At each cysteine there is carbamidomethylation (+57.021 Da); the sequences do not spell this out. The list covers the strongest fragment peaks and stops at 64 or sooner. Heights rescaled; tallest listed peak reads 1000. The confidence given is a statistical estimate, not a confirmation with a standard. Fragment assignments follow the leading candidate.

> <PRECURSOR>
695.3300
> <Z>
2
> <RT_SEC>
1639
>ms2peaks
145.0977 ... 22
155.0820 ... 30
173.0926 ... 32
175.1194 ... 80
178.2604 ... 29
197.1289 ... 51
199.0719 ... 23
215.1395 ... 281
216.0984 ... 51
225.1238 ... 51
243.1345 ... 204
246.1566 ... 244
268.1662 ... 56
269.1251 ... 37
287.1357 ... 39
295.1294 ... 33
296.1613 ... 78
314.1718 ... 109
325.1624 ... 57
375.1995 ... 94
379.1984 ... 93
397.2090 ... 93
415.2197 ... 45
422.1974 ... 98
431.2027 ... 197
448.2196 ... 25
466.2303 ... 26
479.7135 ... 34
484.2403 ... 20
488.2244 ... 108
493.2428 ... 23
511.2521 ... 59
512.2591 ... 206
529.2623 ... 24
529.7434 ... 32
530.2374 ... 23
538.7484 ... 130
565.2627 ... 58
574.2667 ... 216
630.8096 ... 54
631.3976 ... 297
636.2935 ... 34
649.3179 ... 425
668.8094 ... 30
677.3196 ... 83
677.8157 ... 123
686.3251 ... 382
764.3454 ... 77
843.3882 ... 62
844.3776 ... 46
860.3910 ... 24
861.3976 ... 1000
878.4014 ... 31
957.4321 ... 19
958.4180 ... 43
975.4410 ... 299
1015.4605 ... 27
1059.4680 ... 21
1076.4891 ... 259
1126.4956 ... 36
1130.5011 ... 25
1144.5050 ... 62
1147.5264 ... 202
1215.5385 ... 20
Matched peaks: 175.1194 (y1+ +R) | 246.1566 (y2+ +A) | 375.1995 (y3+ +E) | 512.2591 (y4+ +H) | 649.3179 (y5+ +H) | 764.3454 (y6+ +D) | 861.3976 (y7+ +P) | 431.2027 (y7++) | 975.4410 (y8+ +N) | 488.2244 (y8++) | 1076.4891 (y9+ +T) | 538.7484 (y9++) | 1147.5264 (y10+ +A) | 574.2667 (y10++) | 630.8096 (y11++ +L) | 243.1345 (b2+ +EL) | 314.1718 (b3+ +A) | 415.2197 (b4+ +T) | 529.2623 (b5+ +N) | 878.4014 (b8+ +PDH) | 1015.4605 (b9+ +H) | 1144.5050 (b10+ +E) | 1215.5385 (b11+ +A) | 843.3882 (y7-H2O+) | 844.3776 (y7-NH3+) | 422.1974 (y7-H2O++) | 957.4321 (y8-H2O+) | 958.4180 (y8-NH3+) | 479.7135 (y8-NH3++) | 1059.4680 (y9-NH3+) | 529.7434 (y9-H2O++) | 530.2374 (y9-NH3++) | 1130.5011 (y10-NH3+) | 565.2627 (y10-H2O++) | 225.1238 (b2-H2O+) | 296.1613 (b3-H2O+) | 397.2090 (b4-H2O+) | 511.2521 (b5-H2O+) | 860.3910 (b8-H2O+) | 1126.4956 (b10-H2O+) | 215.1395 (a2+) | 686.3251 (p-H2O++) | 145.0977 (internal AT-CO) | 155.0820 (internal AT-H2O) | 173.0926 (internal AT) | 216.0984 (internal TN) | 269.1251 (internal ATN-H2O) | 287.1357 (internal ATN)
Candidate: ELATNPDHHEAR [99%]
Elemental formula: C57H88N20O21; Matched intensity: 85%; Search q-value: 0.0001; Protein match: Thioredoxin (trxA2, Q2K362); Residues: 247-258; Taxon: Rhizobium etli; Order taken from the database: none

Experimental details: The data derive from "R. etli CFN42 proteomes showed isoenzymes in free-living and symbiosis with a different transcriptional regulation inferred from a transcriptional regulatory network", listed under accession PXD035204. In terms of species, the sample is from Rhizobium etli CFN 42. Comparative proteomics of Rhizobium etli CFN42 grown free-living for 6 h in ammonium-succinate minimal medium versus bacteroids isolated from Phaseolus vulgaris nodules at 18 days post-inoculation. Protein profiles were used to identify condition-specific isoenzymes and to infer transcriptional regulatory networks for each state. Sample conditions: strain: CFN42; material: free-living cells; setting: free-living culture; time: 6 h growth; medium: minimal medium with ammonium chloride and succinate. The digest was prepared with trypsin. Instrument: LTQ (fragmentation by HCD).